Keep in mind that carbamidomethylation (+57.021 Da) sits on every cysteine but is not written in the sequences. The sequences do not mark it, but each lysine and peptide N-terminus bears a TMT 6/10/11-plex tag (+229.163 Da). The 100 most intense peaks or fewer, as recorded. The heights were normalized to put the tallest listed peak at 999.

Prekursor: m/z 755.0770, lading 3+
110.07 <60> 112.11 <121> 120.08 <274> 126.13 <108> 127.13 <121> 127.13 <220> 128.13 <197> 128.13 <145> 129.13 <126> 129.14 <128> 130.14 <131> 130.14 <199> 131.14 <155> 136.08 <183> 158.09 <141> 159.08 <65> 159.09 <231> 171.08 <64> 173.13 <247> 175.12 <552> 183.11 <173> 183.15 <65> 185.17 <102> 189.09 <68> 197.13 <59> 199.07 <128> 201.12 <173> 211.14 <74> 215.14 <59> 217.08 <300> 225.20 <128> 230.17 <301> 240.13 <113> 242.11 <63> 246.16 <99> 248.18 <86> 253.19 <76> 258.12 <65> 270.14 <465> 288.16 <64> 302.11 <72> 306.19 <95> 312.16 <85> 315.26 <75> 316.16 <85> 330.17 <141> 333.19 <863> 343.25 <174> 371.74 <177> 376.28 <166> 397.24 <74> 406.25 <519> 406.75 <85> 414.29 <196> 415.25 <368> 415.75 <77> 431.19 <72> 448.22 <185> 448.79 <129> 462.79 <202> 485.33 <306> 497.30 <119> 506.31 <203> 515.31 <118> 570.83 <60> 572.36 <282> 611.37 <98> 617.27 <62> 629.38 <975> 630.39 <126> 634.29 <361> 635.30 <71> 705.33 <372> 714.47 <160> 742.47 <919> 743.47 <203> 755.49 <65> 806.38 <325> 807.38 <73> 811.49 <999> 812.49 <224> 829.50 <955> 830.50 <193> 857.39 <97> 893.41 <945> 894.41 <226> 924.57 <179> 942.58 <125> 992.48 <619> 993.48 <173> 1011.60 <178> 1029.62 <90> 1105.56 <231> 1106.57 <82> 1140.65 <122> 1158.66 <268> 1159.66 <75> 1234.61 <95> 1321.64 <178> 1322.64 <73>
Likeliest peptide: IAASGLSISELVSTAWDSAR
Reliability: secure, 99%
Molecular formula: C96[13C]4H164N25[15N]O33 | Monoisotopic mass: 2262.2059 Da | Share of listed intensity explained: 81% | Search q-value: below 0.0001 | Source protein: Catalase-peroxidase (katG, Q31MN3) | Species: Synechococcus elongatus
Annotation: {"811.49": "b7-H2O", "629.38": "b5", "829.50": "b7", "893.41": "y8", "742.47": "b6", "333.19": "y3", "992.48": "y9", "175.12": "y1", "270.14": "internal SIS-H2O", "705.33": "y6", "634.29": "y5", "806.38": "y7", "485.33": "b3", "230.17": "tag ion", "217.08": "internal SE", "572.36": "b4", "1158.66": "b10", "173.13": "internal LS-CO", "159.09": "immonium W", "1105.56": "y10", "894.41": "y8 13C", "812.49": "b7-H2O 13C", "127.13": "reporter ion", "743.47": "b6 13C", "130.14": "reporter ion", "128.13": "reporter ion", "414.29": "b2", "830.50": "b7 13C", "448.22": "y4", "924.57": "b8-H2O", "1321.64": "y12", "1011.60": "b9-H2O", "343.25": "b1", "993.48": "y9 13C", "183.11": "internal LS-H2O", "201.12": "internal LS", "714.47": "a6", "131.14": "reporter ion", "128.13": "reporter ion", "158.09": "y1-NH3", "330.17": "internal ISE", "130.14": "reporter ion", "129.14": "reporter ion", "199.07": "internal SE-H2O", "630.39": "b5 13C", "129.13": "reporter ion", "942.58": "b8", "1140.65": "b10-H2O", "127.13": "reporter ion", "126.13": "reporter ion", "246.16": "y2", "611.37": "b5-H2O", "1234.61": "y11", "1029.62": "b9", "312.16": "internal ISE-H2O", "316.16": "y3-NH3", "1106.57": "y10 13C", "1159.66": "b10 13C", "315.26": "a1", "1322.64": "y12 13C", "807.38": "y7 13C", "302.11": "internal WD", "431.19": "y4-NH3", "635.30": "y5 13C", "189.09": "internal ST", "258.12": "internal AW", "159.08": "internal AS", "171.08": "internal ST-H2O", "288.16": "internal SIS", "617.27": "y5-NH3"}

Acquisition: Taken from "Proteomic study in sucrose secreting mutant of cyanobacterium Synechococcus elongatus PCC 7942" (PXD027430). The origin of the sample is Synechococcus elongatus PCC 7942 = FACHB-805. Sample details: strain: PCC 7942. Enzymatic digestion was performed using trypsin. The mass spectrometer was Q Exactive HF.